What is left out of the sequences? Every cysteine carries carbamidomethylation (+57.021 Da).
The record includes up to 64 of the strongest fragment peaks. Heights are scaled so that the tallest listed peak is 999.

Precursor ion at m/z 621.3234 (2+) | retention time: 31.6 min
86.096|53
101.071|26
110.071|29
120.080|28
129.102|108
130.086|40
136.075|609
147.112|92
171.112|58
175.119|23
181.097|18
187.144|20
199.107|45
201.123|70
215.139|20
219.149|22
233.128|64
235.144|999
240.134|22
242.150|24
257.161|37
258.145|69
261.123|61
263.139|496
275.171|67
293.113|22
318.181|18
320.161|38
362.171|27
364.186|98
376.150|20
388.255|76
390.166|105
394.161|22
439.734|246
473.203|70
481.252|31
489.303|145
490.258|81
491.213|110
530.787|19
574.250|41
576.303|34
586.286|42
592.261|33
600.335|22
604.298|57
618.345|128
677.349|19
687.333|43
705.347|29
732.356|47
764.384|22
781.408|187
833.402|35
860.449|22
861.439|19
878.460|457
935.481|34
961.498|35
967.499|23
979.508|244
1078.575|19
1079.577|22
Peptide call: YVTPYETLQK, 99%
Formula: C58H88N12O18; Calculated mass: 1240.6340 Da; Matched intensity: 90%; Bonds covered: 9 of 9
Assignments: 86.096 = Imm-L/I | 101.071 = Imm-Q | 129.102 = y1-H2O | 130.086 = y1-NH3 | 136.075 = Imm-Y | 147.112 = y1 | 171.112 = int. TP-CO | 181.097 = int. TP-H2O | 187.144 = int. TL-CO | 199.107 = int. TP | 201.123 = int. VT | 215.139 = int. TL | 233.128 = int. PY-CO | 235.144 = a2 | 242.150 = int. LQ | 257.161 = y2-H2O | 258.145 = y2-NH3 | 261.123 = int. PY | 263.139 = b2 | 275.171 = y2 | 293.113 = int. YE | 362.171 = int. TPY | 364.186 = b3 | 376.150 = int. YET-H2O | 388.255 = y3 | 390.166 = int. PYE | 394.161 = int. YET | 439.734 = y7++ | 481.252 = y8-H2O++ | 489.303 = y4 | 490.258 = y8++ | 491.213 = int. TPYE | 530.787 = y9-H2O++ | 600.335 = y5-H2O | 604.298 = int. PYETL | 618.345 = y5 | 732.356 = int. PYETLQ | 764.384 = y6-NH3 | 781.408 = y6 | 860.449 = y7-H2O | 861.439 = y7-NH3 | 878.460 = y7 | 961.498 = y8-H2O | 979.508 = y8 | 1078.575 = y9 | 1079.577 = y9 iso1

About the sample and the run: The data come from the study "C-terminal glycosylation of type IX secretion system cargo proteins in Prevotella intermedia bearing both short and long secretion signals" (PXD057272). Sample organism: Prevotella intermedia ATCC 25611 = DSM 20706. The sample: strain: ATCC 25611; medium: brain-heart infusion and tryptic soy broth with hemin, vitamin K and cysteine; time: 24 h growth. Proteolytic enzyme: trypsin. Measured on Orbitrap Fusion Lumos.